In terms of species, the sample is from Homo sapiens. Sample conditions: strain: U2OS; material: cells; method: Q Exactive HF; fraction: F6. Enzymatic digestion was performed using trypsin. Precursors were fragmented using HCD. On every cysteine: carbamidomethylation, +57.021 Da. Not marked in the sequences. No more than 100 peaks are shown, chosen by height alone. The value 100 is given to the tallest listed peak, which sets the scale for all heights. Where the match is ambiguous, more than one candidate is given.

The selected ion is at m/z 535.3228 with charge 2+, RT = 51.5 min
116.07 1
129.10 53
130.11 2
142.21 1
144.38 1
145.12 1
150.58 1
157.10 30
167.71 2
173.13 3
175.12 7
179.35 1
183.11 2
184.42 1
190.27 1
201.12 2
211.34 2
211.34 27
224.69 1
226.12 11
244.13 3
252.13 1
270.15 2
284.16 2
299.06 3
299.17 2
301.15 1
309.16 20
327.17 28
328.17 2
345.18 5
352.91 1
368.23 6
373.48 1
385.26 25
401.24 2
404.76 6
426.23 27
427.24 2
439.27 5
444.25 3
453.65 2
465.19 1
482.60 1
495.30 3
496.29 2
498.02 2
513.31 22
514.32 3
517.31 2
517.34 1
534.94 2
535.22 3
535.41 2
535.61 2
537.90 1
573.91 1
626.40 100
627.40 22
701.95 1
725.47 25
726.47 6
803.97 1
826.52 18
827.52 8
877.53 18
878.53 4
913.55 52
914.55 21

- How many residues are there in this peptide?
  The peptide is 9 residues long.

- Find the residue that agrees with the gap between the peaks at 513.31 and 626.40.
  The residue matching the gap of 113.09 is leucine or isoleucine (L/I), residue mass 113.08.

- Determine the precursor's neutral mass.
  Evaluating 2 × (m/z − 1.00728) gives 1068.631 Da.

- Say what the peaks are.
  y5 = 626.40, a1 = 129.10, y8 = 913.55, b1 = 157.10, b3-18 = 327.17, b4-18 = 426.23, y3 = 385.26, y6 = 725.47, y5 M+1 = 627.40, y4 = 513.31, y8 M+1 = 914.55, y7 = 826.52, b2-18 = 226.12, y7 M+1 = 827.52, y1 = 175.12, y3-17 = 368.23, y7-18^2 = 404.76, y6 M+1 = 726.47, b3 = 345.18, b4 = 444.25, b2 = 244.13, internal TV-28 = 173.13, y4-18 = 495.30, y4 M+1 = 514.32, b3-18 M+1 = 328.17, internal TV-18 = 183.11, internal TV = 201.12, a1 M+1 = 130.11, y4-17 = 496.29, b4-18 M+1 = 427.24, internal STVI = 401.24

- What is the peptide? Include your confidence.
  1) [+43.0058]-ISTVIQPLR - almost certain

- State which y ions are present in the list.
  y1, y3, y4, y5, y6, y7 and y8.

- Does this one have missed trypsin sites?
  Count: 0.

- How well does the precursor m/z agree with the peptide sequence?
  Theoretical m/z 535.3218; mass error +1.8 ppm.

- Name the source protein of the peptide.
  E3 ubiquitin-protein ligase Arkadia (RNF111, Q6ZNA4), residues 368 to 376.